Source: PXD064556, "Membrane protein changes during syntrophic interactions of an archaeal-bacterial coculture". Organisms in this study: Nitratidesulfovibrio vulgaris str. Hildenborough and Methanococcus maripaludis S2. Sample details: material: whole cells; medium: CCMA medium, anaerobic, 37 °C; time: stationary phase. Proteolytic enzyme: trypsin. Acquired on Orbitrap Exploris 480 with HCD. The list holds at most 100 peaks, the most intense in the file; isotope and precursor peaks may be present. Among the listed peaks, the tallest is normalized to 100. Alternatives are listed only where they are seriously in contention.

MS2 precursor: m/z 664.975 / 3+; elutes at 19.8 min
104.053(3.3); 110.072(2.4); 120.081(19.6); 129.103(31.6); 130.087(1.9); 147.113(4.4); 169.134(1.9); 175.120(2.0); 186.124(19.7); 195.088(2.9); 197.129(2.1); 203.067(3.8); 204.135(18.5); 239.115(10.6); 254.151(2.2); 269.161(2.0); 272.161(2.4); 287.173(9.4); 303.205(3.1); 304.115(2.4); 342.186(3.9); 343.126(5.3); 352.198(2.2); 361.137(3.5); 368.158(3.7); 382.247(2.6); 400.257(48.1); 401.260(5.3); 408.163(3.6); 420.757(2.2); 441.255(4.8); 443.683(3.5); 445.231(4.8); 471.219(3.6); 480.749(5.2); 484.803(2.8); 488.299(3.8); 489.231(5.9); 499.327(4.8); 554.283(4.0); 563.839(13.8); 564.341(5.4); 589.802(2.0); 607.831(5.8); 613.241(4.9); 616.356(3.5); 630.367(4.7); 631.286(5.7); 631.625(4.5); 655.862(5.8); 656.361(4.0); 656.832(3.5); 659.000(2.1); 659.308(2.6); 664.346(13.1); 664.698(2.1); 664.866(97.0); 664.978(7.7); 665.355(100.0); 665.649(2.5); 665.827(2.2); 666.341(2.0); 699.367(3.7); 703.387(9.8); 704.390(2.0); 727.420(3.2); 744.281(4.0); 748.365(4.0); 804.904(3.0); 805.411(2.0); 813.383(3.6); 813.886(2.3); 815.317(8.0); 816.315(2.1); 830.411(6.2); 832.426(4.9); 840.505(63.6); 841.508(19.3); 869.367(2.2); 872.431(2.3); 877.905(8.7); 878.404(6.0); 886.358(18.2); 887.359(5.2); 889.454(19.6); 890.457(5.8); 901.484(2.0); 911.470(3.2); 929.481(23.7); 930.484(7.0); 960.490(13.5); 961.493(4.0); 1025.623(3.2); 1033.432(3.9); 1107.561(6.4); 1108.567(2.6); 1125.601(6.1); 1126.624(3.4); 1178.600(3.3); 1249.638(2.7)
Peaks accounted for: 104.053 [Imm-M] | 110.072 [Imm-H] | 120.081 [Imm-F] | 129.103 [y1-H2O+] | 130.087 [y1-NH3+] | 147.113 [y1+] | 239.115 [b2+] | 352.198 [y6++] | 368.158 [b3+] | 408.163 [b7++] | 443.683 [b8++] | 445.231 [y8++] | 480.749 [y9++] | 488.299 [y4+] | 554.283 [y10++] | 589.802 [y11++] | 613.241 [b5+] | 616.356 [y5+] | 664.978 [parent+++] | 703.387 [y6+] | 704.390 [y6+ 13C] | 744.281 [b6+] | 813.383 [y15++] | 813.886 [y15++ 13C] | 815.317 [b7+] | 816.315 [b7+ 13C] | 832.426 [y7+] | 872.431 [y8-NH3+] | 877.905 [y16++] | 878.404 [y16++ 13C] | 886.358 [b8+] | 887.359 [b8+ 13C] | 889.454 [y8+] | 890.457 [y8+ 13C] | 960.490 [y9+] | 961.493 [y9+ 13C] | 1033.432 [b9+] | 1107.561 [y10+] | 1108.567 [y10+ 13C] | 1178.600 [y11+] | 1249.638 [y12+]
Shortlist:
  THENMMAAFAGESQANRK, probability 0.99
Chemical formula: C81H129N27O28S2
Explained intensity: 30%
Backbone bonds with an ion: 13 of 17
Protein: Rubrerythrin, putative (DVU_2318, Q729N2)
Precursor neutral mass: 1991.903 Da
Order taken from the database: T1-H2, N4-M5, A15-R17